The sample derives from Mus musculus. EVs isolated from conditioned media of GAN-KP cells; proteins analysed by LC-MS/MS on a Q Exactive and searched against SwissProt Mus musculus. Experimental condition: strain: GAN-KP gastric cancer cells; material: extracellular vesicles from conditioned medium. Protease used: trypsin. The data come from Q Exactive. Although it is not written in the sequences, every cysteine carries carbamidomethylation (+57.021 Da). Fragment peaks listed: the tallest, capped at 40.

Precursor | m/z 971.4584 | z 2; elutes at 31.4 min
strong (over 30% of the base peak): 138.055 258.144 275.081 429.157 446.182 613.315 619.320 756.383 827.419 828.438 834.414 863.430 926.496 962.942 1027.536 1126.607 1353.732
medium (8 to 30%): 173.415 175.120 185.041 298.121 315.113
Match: CGGPGCGGLVTVAHSAWQK - near certain
Mods: only the fixed ones; Molecular formula: C82H128N26O25S2; Precursor mass error: +1.9 ppm; Bond coverage: 9 of 18; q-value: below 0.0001; Precursor neutral mass: 1940.902 Da; Order not shown by the fragments: C1-G3, P4-G5, G7-L9, S15-K19
Marked peaks: 756.383 [y6]; 619.320 [y5]; 962.942 [precursor-NH3 2+]; 429.157 [b5]; 1027.536 [y9]; 834.414 [y16 2+]; 827.419 [y7]; 275.081 [b3]; 1353.732 [y13]; 1126.607 [y10]; 926.496 [y8]; 258.144 [y2-NH3]; 315.113 [internal-PGC]